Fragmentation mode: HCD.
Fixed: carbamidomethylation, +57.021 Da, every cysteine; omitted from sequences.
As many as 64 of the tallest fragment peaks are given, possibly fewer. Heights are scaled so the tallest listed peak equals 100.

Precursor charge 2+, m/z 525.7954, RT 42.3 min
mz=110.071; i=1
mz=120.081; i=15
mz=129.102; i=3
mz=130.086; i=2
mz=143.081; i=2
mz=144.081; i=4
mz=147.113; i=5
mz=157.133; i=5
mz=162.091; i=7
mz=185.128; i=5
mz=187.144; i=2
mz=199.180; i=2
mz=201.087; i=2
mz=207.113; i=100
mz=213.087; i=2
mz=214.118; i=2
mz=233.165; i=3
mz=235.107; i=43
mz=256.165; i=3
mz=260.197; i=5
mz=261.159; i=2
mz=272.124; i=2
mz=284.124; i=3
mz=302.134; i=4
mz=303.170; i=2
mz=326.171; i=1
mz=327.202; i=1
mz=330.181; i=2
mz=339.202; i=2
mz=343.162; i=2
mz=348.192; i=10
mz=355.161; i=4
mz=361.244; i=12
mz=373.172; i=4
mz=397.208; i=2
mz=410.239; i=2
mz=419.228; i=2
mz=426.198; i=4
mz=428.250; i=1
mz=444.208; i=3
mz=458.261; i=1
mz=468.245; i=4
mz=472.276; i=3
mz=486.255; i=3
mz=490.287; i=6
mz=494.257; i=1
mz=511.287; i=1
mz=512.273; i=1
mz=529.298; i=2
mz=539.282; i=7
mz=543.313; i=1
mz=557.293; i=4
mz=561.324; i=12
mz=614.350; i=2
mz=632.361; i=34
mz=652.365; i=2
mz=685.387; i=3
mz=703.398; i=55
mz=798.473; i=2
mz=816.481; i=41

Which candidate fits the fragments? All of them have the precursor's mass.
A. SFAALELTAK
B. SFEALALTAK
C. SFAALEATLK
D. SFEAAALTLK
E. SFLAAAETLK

Answer E: SFLAAAETLK. How many b and y ions does each candidate match? 4 for A, 3 for B, 6 for C, 5 for D and 11 for E.

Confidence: 0.99
Annotated peaks:
m/z 207.113: a2
m/z 703.398: y7
m/z 235.107: b2
m/z 816.481: y8
m/z 632.361: y6
m/z 120.081: imm. F
m/z 561.324: y5
m/z 361.244: y3
m/z 348.192: b3
m/z 490.287: y4
m/z 185.128: internal LA
m/z 260.197: y2
m/z 147.113: y1
m/z 157.133: internal LA-CO
m/z 373.172: internal AAET
m/z 302.134: internal AET
m/z 284.124: internal AET-H2O
m/z 129.102: y1-H2O
m/z 233.165: internal FL-CO
m/z 472.276: y4-H2O
m/z 685.387: y7-H2O
m/z 256.165: internal LAA
m/z 143.081: internal AA
m/z 201.087: internal AE
m/z 343.162: internal AAAE
m/z 272.124: internal AAE
m/z 130.086: y1-NH3
m/z 798.473: y8-H2O
m/z 614.350: y6-H2O
m/z 214.118: internal AAA
m/z 330.181: b3-H2O
m/z 419.228: b4
m/z 261.159: internal FL
m/z 327.202: internal LAAA
m/z 543.313: y5-H2O